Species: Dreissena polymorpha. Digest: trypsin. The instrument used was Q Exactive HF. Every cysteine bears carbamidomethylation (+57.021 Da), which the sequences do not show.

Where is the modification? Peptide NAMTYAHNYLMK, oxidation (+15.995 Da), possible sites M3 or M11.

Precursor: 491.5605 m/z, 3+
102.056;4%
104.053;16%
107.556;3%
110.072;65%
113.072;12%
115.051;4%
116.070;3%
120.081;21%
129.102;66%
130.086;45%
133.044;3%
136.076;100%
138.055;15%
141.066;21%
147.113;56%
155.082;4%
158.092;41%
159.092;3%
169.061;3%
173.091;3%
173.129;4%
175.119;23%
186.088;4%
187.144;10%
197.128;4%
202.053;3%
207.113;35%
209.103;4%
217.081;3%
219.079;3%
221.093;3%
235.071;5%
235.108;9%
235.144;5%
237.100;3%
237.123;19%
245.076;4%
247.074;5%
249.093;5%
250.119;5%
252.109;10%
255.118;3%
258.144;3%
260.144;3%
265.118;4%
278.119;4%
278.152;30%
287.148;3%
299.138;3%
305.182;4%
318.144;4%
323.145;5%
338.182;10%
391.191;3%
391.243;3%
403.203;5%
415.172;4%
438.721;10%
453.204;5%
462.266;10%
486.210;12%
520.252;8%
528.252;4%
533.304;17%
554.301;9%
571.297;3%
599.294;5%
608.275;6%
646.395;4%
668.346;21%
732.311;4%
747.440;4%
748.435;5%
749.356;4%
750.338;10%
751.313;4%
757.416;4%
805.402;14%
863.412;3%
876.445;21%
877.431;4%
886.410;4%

The modification is assigned to M3: NAM[Oxidation]TYAHNYLMK. The site that agrees with y2 at 278.152, y5 at 668.346 and y7 at 876.445 is M3 and not M11.

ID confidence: very high, 99%
Marked peaks: 104.05 is immonium M | 110.07 is immonium H | 129.10 is y1-H2O | 130.09 is y1-NH3 | 136.08 is immonium Y | 147.11 is y1 | 158.09 is a2 | 169.06 is b2-NH3 | 186.09 is b2 | 207.11 is internal YA-CO | 209.10 is internal AH | 219.08 is internal AM[Oxidation] | 235.11 is internal YA | 237.12 is internal TY-CO | 252.11 is internal HN | 260.14 is y2-H2O | 265.12 is internal TY | 278.15 is y2 | 323.15 is internal AHN | 391.24 is y3 | 403.20 is y6(2+) | 415.17 is internal HNY | 438.72 is y7(2+) | 486.21 is internal YAHN | 520.25 is y8(2+) | 528.25 is internal HNYL | 554.30 is y4 | 668.35 is y5 | 805.40 is y6 | 876.45 is y7